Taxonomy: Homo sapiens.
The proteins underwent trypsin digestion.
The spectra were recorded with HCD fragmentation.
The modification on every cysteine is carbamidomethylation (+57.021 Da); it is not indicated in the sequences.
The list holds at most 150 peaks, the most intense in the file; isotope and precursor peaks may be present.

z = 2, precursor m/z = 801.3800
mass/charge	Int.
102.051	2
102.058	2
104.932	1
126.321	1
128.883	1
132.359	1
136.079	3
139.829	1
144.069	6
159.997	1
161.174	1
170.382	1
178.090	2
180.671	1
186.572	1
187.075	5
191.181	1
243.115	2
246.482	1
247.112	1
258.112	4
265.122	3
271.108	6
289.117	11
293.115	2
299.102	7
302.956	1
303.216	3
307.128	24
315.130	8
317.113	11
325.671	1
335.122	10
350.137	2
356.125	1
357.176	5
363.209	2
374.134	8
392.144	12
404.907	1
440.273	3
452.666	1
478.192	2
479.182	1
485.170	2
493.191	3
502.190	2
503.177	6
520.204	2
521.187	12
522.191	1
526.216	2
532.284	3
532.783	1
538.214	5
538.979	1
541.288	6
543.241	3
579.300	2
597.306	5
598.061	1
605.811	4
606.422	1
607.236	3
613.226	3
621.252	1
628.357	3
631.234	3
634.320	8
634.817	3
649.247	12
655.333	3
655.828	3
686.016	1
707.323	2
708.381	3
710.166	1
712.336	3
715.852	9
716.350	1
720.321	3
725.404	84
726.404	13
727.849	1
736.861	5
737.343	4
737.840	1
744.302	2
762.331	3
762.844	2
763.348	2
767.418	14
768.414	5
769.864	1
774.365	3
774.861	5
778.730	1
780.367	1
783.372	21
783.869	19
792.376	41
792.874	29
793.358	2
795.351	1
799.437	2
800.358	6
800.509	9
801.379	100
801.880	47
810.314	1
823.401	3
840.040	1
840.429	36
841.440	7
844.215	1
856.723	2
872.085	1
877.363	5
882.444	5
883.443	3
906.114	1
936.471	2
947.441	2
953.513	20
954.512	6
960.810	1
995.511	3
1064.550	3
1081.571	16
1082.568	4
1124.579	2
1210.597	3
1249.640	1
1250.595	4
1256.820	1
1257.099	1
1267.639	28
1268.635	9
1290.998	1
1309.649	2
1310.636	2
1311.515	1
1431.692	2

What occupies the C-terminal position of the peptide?
It is lysine (K).

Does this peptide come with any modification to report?
Yes, report acetylation on the N-terminus.

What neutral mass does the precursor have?
By the relation M = (m/z − 1.00728) × 2, M is 1600.745 Da.

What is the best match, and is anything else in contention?
[Acetyl]-EYGEQIDPSTHRK
Confidence: secure, 99%

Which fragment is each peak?
y(2) (303.216); y(3) (440.273); y(5) (628.357); y(6) (725.404); y(6)++ (363.209); y(7) (840.429); y(8) (953.513); y(9) (1081.571); y(9)++ (541.288); y(10) (1210.597); y(10)++ (605.811); y(11) (1267.639); y(11)++ (634.320); y(12)++ (715.852); b(2) (335.122); b(3) (392.144); b(4) (521.187); b(5) (649.247); b(6) (762.331); b(7) (877.363); y(6)-NH3 (708.381); y(7)-NH3 (823.401); y(9)-NH3 (1064.550); y(9)-H2O++ (532.284); y(10)-NH3++ (597.306); y(11)-H2O (1249.640); y(11)-NH3 (1250.595); b(2)-H2O (317.113); b(3)-H2O (374.134); b(4)-H2O (503.177); b(5)-H2O (631.234); a(2) (307.128); a(4) (493.191); a(5) (621.252); p-H2O++ (792.376); p++ (801.379); internal-GEQ (315.130); internal-QID (357.176); internal-YGEQ (478.192); internal-PSTHR (579.300); b(4) iso1 (522.191); y(9)-H2O++ iso1 (532.783); y(11)++ iso1 (634.817); y(12)++ iso1 (716.350); y(6) iso1 (726.404); p-H2O++ iso1 (792.874); p++ iso1 (801.880); y(7) iso1 (841.440); y(8) iso1 (954.512); y(9) iso1 (1082.568); y(11) iso1 (1268.635)

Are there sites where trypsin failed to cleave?
Count: 1. Location: after R12.